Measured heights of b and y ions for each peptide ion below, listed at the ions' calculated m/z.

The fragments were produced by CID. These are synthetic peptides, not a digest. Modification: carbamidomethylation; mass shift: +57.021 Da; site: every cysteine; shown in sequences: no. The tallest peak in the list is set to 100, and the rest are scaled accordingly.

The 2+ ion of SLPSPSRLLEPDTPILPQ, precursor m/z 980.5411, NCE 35
[1759.959,1] y16
[1716.953,53] b16
[1662.906,1] y15
[1603.869,8] b15
[1575.874,2] y14
[1490.785,1] b14
[1478.821,1] y13
[1393.732,13] b13
[1391.789,1] y12
[1292.684,7] b12
[1235.688,1] y11
[1177.658,1] b11
[1122.604,1] y10
[1080.605,50] b10
[1009.520,3] y9
[951.562,11] b9
[907.507,5] b17^2+
[880.483,100] y16^2+
[880.477,100] y8
[858.980,46] b16^2+
[838.478,2] b8
[802.438,8] b15^2+
[788.441,12] y14^2+
[783.425,1] y7
[745.896,2] b14^2+
[725.394,1] b7
[697.370,1] b13^2+
[696.398,1] y12^2+
[668.398,5] y6
[589.332,1] b11^2+
[569.293,1] b6
[567.350,8] y5
[482.261,1] b5
[476.285,1] b9^2+
[470.297,1] y4
[385.208,1] b4
[357.213,3] y3
[298.176,1] b3

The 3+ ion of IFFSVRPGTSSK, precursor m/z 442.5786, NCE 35
[918.500,1] y9
[904.504,1] b8
[831.468,1] y8
[750.430,1] b6
[732.400,1] y7
[594.329,1] b5
[590.311,1] b11^2+
[576.299,13] y6
[546.795,1] b10^2+
[495.260,2] b4
[479.246,1] y5
[459.754,73] y9^2+
[452.756,1] b8^2+
[424.245,7] b7^2+
[422.225,1] y4
[416.238,18] y8^2+
[408.228,9] b3
[375.719,21] b6^2+
[366.704,7] y7^2+
[321.177,1] y3
[288.653,2] y6^2+
[261.160,100] b2
[240.127,1] y5^2+
[234.145,20] y2
[211.616,1] y4^2+
[147.113,1] y1

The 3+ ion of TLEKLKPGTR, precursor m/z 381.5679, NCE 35
[928.557,1] y8
[867.530,1] b8
[799.515,1] y7
[713.456,5] b6
[671.420,4] y6
[585.361,6] b5
[558.336,3] y5
[521.324,21] y9^2+
[472.277,4] b4
[464.782,100] y8^2+
[434.269,1] b8^2+
[430.241,54] y4
[405.758,1] b7^2+
[400.261,20] y7^2+
[357.231,8] b6^2+
[344.182,3] b3
[336.214,3] y6^2+
[333.188,11] y3
[293.184,1] b5^2+
[279.672,3] y5^2+
[276.167,2] y2
[215.624,54] y4^2+
[175.119,1] y1
[167.098,1] y3^2+

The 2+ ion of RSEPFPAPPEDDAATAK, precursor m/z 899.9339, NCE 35
[1652.755,11] b16
[1642.760,1] y16
[1581.718,10] b15
[1555.728,1] y15
[1480.670,21] b14
[1426.685,18] y14
[1409.633,12] b13
[1338.596,52] b12
[1329.632,1] y13
[1223.569,36] b11
[1182.564,18] y12
[1108.542,13] b10
[1085.511,3] y11
[1014.474,67] y10
[979.500,2] b9
[917.421,5] y9
[882.447,17] b8
[826.881,14] b16^2+
[820.368,2] y8
[791.363,12] b15^2+
[785.394,100] b7
[778.367,2] y15^2+
[740.839,14] b14^2+
[714.357,6] b6
[705.320,12] b13^2+
[691.326,8] y7
[669.802,2] b12^2+
[665.320,1] y13^2+
[617.304,25] b5
[576.299,18] y6
[543.259,1] y11^2+
[507.741,2] y10^2+
[490.253,1] b9^2+
[470.236,1] b4
[461.272,23] y5
[459.214,1] y9^2+
[441.727,1] b8^2+
[410.688,1] y8^2+
[390.235,4] y4
[373.183,11] b3
[319.198,8] y3

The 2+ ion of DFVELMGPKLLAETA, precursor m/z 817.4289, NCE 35
[1544.803,1] b14
[1443.755,22] b13
[1371.755,1] y13
[1314.713,15] b12
[1272.687,2] y12
[1243.676,20] b11
[1143.644,3] y11
[1130.591,8] b10
[1030.560,9] y10
[1017.507,2] b9
[899.520,25] y9
[889.412,2] b8
[842.498,12] y8
[792.360,13] b7
[772.905,100] b14^2+
[745.445,2] y7
[735.338,23] b6
[722.381,45] b13^2+
[686.381,4] y13^2+
[657.860,8] b12^2+
[622.341,3] b11^2+
[617.350,2] y6
[604.298,10] b5
[572.326,1] y11^2+
[509.257,2] b9^2+
[504.266,2] y5
[491.214,3] b4
[450.263,1] y9^2+
[391.182,2] y4
[373.226,5] y7^2+
[362.171,2] b3
[320.145,2] y3
[263.103,1] b2

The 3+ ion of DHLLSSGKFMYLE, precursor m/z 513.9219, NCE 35
[1279.614,1] b11
[1116.551,1] b10
[985.510,1] b9
[974.465,1] y8
[887.433,1] y7
[838.442,1] b8
[830.412,1] y6
[712.866,1] y12^2+
[710.347,1] b7
[702.317,1] y5
[696.853,100] b12^2+
[653.325,1] b6
[644.336,1] y11^2+
[640.311,16] b11^2+
[587.794,1] y10^2+
[566.293,1] b5
[558.779,5] b10^2+
[555.248,1] y4
[531.252,1] y9^2+
[493.259,1] b9^2+
[487.736,1] y8^2+
[479.261,2] b4
[444.220,1] y7^2+
[424.208,2] y3
[419.725,1] b8^2+
[366.177,1] b3
[327.166,1] b6^2+
[261.145,3] y2
[253.093,1] b2
[240.134,1] b4^2+
[148.060,2] y1

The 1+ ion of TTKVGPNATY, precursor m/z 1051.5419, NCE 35
[950.494,6] y9
[870.468,55] b9
[849.446,100] y8
[769.420,38] b8
[721.352,82] y7
[698.383,15] b7
[622.283,88] y6
[584.340,1] b6
[565.262,46] y5
[487.287,9] b5
[468.209,1] y4
[430.266,17] b4
[354.166,1] y3
[331.198,1] b3

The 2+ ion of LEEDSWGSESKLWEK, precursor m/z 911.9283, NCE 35
[1676.744,16] b14
[1580.723,16] y13
[1547.701,18] b13
[1451.680,18] y12
[1361.622,31] b12
[1336.653,28] y11
[1249.621,35] y10
[1248.538,8] b11
[1120.443,6] b10
[1063.542,100] y9
[1033.411,8] b9
[1006.520,24] y8
[919.488,11] y7
[904.368,7] b8
[855.386,18] y14^2+
[838.876,15] b14^2+
[817.336,11] b7
[790.865,74] y13^2+
[790.446,74] y6
[760.315,19] b6
[726.344,40] y12^2+
[703.414,19] y5
[681.315,4] b12^2+
[668.830,54] y11^2+
[625.314,18] y10^2+
[575.319,21] y4
[574.235,11] b5
[532.275,11] y9^2+
[487.203,12] b4
[462.235,26] y3
[460.248,5] y7^2+
[372.177,5] b3
[276.155,4] y2

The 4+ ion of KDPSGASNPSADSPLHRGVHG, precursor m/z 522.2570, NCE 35
[1145.581,1] y11
[1127.496,1] b12
[959.517,1] y9
[941.432,1] b10
[921.946,1] y19^2+
[887.927,1] b18^2+
[873.419,1] y18^2+
[872.485,1] y8
[859.416,1] b17^2+
[854.400,1] b9
[829.903,1] y17^2+
[801.393,1] y16^2+
[781.366,1] b16^2+
[775.432,1] y7
[765.874,1] y15^2+
[757.348,25] b8
[722.358,6] y14^2+
[665.337,54] y13^2+
[662.348,2] y6
[653.309,10] y20^3+
[643.305,10] b7
[625.310,6] b19^3+
[616.810,19] y12^2+
[614.966,7] y19^3+
[592.287,1] b18^3+
[582.615,2] y18^3+
[573.294,32] y11^2+
[573.280,32] b17^3+
[564.252,2] b12^2+
[556.273,14] b6
[553.605,1] y17^3+
[537.776,8] y10^2+
[534.597,1] y16^3+
[521.246,1] b16^3+
[510.918,16] y15^3+
[506.738,17] b11^2+
[485.235,9] b5
[481.908,13] y14^3+
[480.262,13] y9^2+
[471.220,11] b10^2+
[443.893,100] y13^3+
[436.746,3] y8^2+
[428.214,5] b4
[427.704,5] b9^2+
[411.543,1] y12^3+
[388.220,1] y7^2+
[382.532,2] y11^3+
[379.177,9] b8^2+
[369.188,1] y4
[358.853,1] y10^3+
[341.182,1] b3
[322.156,2] b7^2+
[320.510,1] y9^3+
[312.167,1] y3
[291.500,1] y8^3+
[278.640,3] b6^2+
[263.148,1] y5^2+
[259.149,1] y7^3+
[244.129,3] b2
[243.121,1] b5^2+
[221.454,1] y6^3+
[213.098,1] y2
[185.098,1] y4^2+
[175.768,1] y5^3+
[171.095,1] b3^2+

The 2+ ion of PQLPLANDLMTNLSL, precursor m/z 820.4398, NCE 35
[1421.746,11] b13
[1308.662,4] b12
[1301.677,35] y12
[1194.619,13] b11
[1093.571,35] b10
[1091.540,41] y10
[1020.503,34] y9
[962.531,100] b9
[906.460,26] y8
[849.446,10] b8
[791.433,14] y7
[734.420,32] b7
[678.349,74] y6
[620.377,44] b6
[549.340,29] b5
[547.309,43] y5
[446.261,6] y4
[436.255,7] b4
[339.203,37] b3
[332.218,4] y3

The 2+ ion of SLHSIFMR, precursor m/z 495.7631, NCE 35
[903.487,1] y7
[816.407,2] b7
[790.403,9] y6
[685.367,1] b6
[653.344,29] y5
[566.312,6] y4
[538.298,1] b5
[453.228,11] y3
[452.247,2] y7^2+
[425.214,4] b4
[395.705,100] y6^2+
[343.187,1] b6^2+
[338.182,10] b3
[327.176,1] y5^2+
[306.159,1] y2
[213.111,1] b4^2+
[201.123,1] b2
[175.119,2] y1

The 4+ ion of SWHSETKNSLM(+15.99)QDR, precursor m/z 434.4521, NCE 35
[1057.470,1] b9
[970.438,1] b8
[879.399,1] y7
[856.395,2] b7
[824.381,1] y13^2+
[765.356,1] y6
[731.341,1] y12^2+
[728.300,3] b6
[678.324,1] y5
[662.812,2] y11^2+
[659.298,10] b11^2+
[627.252,8] b5
[619.296,2] y10^2+
[585.781,39] b10^2+
[565.240,100] y4
[554.774,14] y9^2+
[549.923,61] y13^3+
[529.239,43] b9^2+
[504.251,10] y8^2+
[498.210,5] b4
[487.897,40] y12^3+
[442.210,2] y11^3+
[440.203,6] y7^2+
[439.868,6] b11^3+
[428.701,52] b7^2+
[418.204,2] y3
[411.178,28] b3
[390.856,34] b10^3+
[383.182,7] y6^2+
[370.185,20] y9^3+
[364.654,5] b6^2+
[353.161,6] b9^3+
[339.666,5] y5^2+
[324.151,7] b8^3+
[314.130,10] b5^2+
[290.146,16] y2
[286.136,2] b7^3+
[283.124,43] y4^2+
[274.119,14] b2
[249.608,2] b4^2+
[209.606,4] y3^2+
[206.092,2] b3^2+
[175.119,11] y1

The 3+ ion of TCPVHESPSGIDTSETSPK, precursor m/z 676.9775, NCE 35
[1434.659,1] y14
[1381.605,1] b13
[1305.617,1] y13
[1280.558,1] b12
[1218.585,2] y12
[1165.531,2] b11
[1121.532,2] y11
[1052.447,6] b10
[1034.500,5] y10
[995.425,2] b9
[977.479,3] y9
[964.439,1] y18^2+
[941.910,1] b18^2+
[908.393,1] b8
[893.383,4] b17^2+
[884.423,100] y17^2+
[864.395,33] y8
[849.867,6] b16^2+
[835.897,1] y16^2+
[811.340,8] b7
[799.344,3] b15^2+
[786.363,3] y15^2+
[749.368,14] y7
[734.822,2] b14^2+
[724.308,2] b6
[691.306,4] b13^2+
[653.312,5] y13^2+
[648.320,10] y6
[640.782,15] b12^2+
[609.796,15] y12^2+
[595.266,2] b5
[583.269,11] b11^2+
[561.288,5] y5
[561.270,5] y11^2+
[526.727,5] b10^2+
[517.754,5] y10^2+
[498.216,5] b9^2+
[489.243,3] y9^2+
[458.207,2] b4
[454.700,1] b8^2+
[432.245,3] y4
[406.174,2] b7^2+
[375.187,1] y7^2+
[362.658,1] b6^2+
[359.138,1] b3
[331.198,3] y3
[298.136,1] b5^2+
[281.148,1] y5^2+
[262.086,11] b2
[244.166,1] y2